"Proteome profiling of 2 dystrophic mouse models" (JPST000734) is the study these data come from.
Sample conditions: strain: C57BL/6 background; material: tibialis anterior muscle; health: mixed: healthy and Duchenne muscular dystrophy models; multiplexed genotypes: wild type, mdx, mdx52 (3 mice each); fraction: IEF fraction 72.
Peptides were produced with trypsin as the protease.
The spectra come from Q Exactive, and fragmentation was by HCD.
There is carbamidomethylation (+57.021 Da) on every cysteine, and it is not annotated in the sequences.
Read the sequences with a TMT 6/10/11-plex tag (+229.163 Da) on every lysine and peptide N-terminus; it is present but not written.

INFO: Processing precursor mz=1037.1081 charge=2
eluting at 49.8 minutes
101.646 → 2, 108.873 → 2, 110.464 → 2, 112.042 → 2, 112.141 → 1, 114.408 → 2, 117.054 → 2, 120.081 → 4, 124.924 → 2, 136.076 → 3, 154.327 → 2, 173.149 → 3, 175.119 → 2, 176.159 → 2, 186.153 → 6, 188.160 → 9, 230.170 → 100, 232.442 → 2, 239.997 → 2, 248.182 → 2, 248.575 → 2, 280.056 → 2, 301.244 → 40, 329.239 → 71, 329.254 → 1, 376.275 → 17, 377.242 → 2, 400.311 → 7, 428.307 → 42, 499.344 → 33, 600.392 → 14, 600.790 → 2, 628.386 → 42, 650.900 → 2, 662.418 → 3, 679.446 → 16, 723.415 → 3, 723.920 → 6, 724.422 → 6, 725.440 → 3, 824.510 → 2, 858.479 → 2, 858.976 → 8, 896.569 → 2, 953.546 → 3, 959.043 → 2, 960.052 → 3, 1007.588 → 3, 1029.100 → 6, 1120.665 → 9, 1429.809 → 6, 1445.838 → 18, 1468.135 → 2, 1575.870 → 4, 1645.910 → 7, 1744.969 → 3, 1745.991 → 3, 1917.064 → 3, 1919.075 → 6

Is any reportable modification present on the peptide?
No, nothing to report.

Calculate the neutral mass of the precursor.
Using (m/z − 1.00728) × 2, the mass is 2072.202 Da.

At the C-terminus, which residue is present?
The residue is lysine (K).

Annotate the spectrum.
| m/z | ion |
|---|---|
| 230.170 | whole tag |
| 329.239 | b1 |
| 628.386 | b4 |
| 428.307 | b2 |
| 301.244 | a1 |
| 499.344 | b3 |
| 1445.838 | y10 |
| 376.275 | y1 |
| 679.446 | y3 |
| 600.392 | a4 |
| 1120.665 | y7 |
| 400.311 | a2 |
| 1645.910 | y12 |
| 120.081 | imm(F) |
| 725.440 | b5 |
| 723.415 | y10++ |
| 953.546 | b7 |
| 662.418 | y3-NH3 |
| 1007.588 | y6 |
| 1744.969 | y13 |
| 824.510 | b6 |

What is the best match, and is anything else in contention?
VVAEPVELAQEFRK, 0.99

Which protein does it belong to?
NADH dehydrogenase [ubiquinone] iron-sulfur protein 3, mitochondrial (Ndufs3, Q9DCT2), residues 218 to 231.

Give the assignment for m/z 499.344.
Assignment for m/z 499.344: b3, i.e. the first 3 residues (VVA), charge 1+.